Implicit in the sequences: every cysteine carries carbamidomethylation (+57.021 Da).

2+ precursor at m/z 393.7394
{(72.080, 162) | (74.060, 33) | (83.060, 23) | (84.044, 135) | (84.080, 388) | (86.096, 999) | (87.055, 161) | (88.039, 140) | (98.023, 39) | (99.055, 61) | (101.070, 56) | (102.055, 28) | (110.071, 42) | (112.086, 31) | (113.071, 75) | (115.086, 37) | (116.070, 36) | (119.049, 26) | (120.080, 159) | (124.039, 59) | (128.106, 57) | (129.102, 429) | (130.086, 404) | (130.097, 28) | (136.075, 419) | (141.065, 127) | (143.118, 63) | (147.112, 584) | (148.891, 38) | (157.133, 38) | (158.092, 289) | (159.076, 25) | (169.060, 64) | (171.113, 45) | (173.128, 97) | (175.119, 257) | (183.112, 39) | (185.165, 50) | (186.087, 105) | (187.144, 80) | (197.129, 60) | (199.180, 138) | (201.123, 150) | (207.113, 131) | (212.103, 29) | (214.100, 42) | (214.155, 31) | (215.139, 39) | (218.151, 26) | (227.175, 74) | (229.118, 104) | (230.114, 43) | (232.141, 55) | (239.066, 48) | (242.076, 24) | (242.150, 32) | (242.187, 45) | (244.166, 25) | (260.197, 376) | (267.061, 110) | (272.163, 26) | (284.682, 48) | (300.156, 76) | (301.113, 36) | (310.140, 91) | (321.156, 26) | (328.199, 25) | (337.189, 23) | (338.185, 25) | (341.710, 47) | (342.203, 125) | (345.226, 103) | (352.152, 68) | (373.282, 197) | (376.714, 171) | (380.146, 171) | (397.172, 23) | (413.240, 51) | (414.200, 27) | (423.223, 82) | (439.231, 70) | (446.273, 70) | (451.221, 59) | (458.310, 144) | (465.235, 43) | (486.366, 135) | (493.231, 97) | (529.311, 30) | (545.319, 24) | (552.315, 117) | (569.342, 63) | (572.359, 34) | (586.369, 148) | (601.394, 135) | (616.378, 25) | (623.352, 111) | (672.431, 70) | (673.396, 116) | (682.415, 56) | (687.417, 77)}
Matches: {"NADIIIK": "99%"}
Error: -0.6 ppm; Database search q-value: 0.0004; Source protein: Phosphoribulokinase/uridine kinase domain-containing protein (KIW84_032114, A0A9D4XU28); Location: 294-300; Neutral mass: 785.464 Da; Residues the ladder does not order: none
Fragment ions:
147.112,y1
260.197,y2
373.282,y3
486.366,y4
601.394,y5
672.431,y6
186.087,b2
301.113,b3
414.200,b4
129.102,y1-H2O
130.086,y1-NH3
242.187,y2-H2O
169.060,b2-NH3
397.172,b4-NH3
87.055,a1
158.092,a2
300.156,internal ADI
342.203,internal DII
413.240,internal ADII
84.080,imm K-NH3
86.096,imm L/I
88.039,imm D

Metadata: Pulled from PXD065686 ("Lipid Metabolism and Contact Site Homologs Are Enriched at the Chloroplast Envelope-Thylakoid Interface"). Species sampled: Lathyrus oleraceus. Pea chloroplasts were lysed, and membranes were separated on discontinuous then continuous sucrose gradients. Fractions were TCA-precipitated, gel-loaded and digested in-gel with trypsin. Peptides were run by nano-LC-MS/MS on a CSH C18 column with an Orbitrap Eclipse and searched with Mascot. Sample conditions: material: chloroplast membrane fraction; extract: sucrose gradient membrane fraction, in-gel tryptic digest. Proteolysis: trypsin. MS used: Orbitrap Eclipse.